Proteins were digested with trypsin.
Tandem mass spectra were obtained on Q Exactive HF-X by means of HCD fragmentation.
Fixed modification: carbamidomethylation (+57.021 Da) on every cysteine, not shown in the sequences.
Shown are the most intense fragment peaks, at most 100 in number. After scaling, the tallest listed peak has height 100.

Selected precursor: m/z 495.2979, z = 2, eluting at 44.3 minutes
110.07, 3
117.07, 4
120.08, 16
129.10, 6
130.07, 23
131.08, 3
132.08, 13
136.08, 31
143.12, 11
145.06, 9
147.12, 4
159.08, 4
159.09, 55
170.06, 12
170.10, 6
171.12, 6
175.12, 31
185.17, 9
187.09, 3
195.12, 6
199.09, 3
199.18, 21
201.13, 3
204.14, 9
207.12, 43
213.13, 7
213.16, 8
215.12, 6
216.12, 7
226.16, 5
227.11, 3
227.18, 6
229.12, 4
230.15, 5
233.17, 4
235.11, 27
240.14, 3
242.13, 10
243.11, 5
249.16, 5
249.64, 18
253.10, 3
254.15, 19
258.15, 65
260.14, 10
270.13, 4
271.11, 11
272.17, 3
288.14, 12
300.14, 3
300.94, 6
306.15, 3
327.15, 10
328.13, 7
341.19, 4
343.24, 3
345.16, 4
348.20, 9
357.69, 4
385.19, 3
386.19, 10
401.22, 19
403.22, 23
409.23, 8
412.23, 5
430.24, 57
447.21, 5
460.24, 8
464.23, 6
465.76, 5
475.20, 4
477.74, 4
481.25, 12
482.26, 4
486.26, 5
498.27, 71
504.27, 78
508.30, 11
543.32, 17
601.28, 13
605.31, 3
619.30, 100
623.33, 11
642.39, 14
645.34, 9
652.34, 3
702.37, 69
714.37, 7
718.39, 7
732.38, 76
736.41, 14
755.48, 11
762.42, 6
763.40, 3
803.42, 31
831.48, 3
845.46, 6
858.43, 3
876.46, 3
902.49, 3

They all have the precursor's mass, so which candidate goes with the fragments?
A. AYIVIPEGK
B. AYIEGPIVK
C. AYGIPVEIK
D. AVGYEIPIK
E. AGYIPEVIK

The answer is A.

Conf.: 90%
Marked peaks: y1-H2O at 129.10, Y immonium at 136.08, y1 at 147.12, y2 at 204.14, a2 at 207.12, b2 at 235.11, y5 2+ at 272.17, b3 at 348.20, y4-H2O at 412.23, y4 at 430.24, y5 at 543.32, y6 at 642.39, y7 at 755.48
Further peaks fit a co-eluting peptide: SGLLDTPMR/2 at m/z 495.27, with b2 at 145.06, y1 at 175.12, b3 at 258.15, y3 at 403.22, b5 at 486.26, y4 at 504.27, y5 at 619.30, y6 at 732.38, y7 at 845.46, y8 at 902.49